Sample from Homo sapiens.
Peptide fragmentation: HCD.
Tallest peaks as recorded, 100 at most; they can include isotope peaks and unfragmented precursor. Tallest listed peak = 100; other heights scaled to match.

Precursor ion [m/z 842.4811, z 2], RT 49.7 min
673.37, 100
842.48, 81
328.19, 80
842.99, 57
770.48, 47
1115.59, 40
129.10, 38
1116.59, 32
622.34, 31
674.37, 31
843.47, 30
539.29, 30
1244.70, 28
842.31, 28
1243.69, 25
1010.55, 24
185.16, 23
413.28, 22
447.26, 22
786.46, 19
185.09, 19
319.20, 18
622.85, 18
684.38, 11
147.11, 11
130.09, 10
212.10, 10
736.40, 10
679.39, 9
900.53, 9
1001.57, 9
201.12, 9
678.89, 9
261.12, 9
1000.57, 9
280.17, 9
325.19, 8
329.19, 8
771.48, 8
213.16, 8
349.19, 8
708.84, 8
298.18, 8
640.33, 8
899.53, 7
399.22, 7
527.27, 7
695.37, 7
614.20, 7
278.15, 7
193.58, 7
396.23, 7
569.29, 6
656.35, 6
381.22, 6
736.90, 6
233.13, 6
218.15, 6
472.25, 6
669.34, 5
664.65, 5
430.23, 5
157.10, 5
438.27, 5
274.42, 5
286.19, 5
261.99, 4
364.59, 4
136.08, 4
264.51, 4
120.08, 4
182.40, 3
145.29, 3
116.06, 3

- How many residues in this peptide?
  15 residues in total.

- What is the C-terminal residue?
  Lysine, i.e. K.

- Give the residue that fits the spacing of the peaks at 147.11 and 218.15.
  For a gap of 71.04, the match is alanine (A), with residue mass 71.04.

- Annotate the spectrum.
  y1-18	129.10
y1-17	130.09
y1	147.11
a2	185.16
y2-17	201.12
b2	213.16
y2	218.15
y3	319.20
b3	328.19
b3 13C	329.19
y4-17	430.23
y4	447.26
y11^2	622.34
y12^2	678.89
y13^2	736.40
y13^2 13C	736.90
y7	770.48
y7 13C	771.48
precursor^2	842.48
precursor^2 13C	842.99
y9	1000.57
y9 13C	1001.57
y10	1115.59
y10 13C	1116.59
y11	1243.69
y11 13C	1244.70

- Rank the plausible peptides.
    LVDIKDTEPLIQTAK	almost certain

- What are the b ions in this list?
  b2 and b3.